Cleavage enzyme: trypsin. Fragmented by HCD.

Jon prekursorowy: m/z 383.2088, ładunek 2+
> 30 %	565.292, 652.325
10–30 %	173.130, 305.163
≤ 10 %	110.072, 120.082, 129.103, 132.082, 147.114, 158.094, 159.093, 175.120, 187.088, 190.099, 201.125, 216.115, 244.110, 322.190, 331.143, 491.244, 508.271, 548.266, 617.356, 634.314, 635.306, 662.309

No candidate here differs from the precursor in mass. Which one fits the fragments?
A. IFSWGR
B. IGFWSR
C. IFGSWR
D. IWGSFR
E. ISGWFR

Option E, ISGWFR. Count of matched b and y ions: 2 for A, 2 for B, 2 for C, 3 for D and 6 for E.

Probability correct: 99%
Fragment assignments:
mz,ion
120.08,F immonium
158.09,y(1)-NH3+
159.09,W immonium
173.13,a(2)+
175.12,y(1)+
201.13,b(2)+
216.12,int GW-CO
244.11,int GW
305.16,y(2)-NH3+
322.19,y(2)+
331.14,int SGW
491.24,y(3)-NH3+
508.27,y(3)+
548.27,y(4)-NH3+
565.29,y(4)+
634.31,y(5)-H2O+
652.33,y(5)+